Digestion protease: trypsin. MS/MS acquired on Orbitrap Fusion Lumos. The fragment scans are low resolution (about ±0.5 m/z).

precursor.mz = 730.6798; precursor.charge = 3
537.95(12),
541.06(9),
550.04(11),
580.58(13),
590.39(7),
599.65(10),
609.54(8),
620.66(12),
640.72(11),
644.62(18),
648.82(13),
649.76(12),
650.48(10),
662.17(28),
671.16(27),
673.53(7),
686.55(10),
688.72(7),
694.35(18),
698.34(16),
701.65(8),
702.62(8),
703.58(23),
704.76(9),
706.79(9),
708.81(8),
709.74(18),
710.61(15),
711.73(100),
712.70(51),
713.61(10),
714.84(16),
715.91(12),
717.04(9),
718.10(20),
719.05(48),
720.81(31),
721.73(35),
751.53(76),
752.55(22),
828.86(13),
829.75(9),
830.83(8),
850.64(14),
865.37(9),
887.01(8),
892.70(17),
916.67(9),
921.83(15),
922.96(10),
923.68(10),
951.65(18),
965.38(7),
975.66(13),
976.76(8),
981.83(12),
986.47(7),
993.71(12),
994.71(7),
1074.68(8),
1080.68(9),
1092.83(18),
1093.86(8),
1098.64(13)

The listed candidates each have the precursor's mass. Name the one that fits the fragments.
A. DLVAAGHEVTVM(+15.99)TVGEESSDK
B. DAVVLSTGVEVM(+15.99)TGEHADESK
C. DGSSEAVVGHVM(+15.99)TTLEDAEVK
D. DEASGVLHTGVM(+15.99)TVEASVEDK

A - DLVAAGHEVTVM(+15.99)TVGEESSDK.

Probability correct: 99%
Assignments: 550.04 (y10²⁺), 590.39 (y11-H2O²⁺), 599.65 (y11²⁺), 620.66 (b12²⁺), 671.16 (b13²⁺), 694.35 (y6), 711.73 (b14-H2O²⁺), 720.81 (b14²⁺), 751.53 (y7), 752.55 (y7 M+1), 850.64 (y8), 892.70 (b9), 921.83 (b18²⁺), 951.65 (y9), 965.38 (b19²⁺), 981.83 (y19²⁺), 993.71 (b10), 994.71 (b10 M+1), 1092.83 (b11), 1093.86 (b11 M+1), 1098.64 (y10)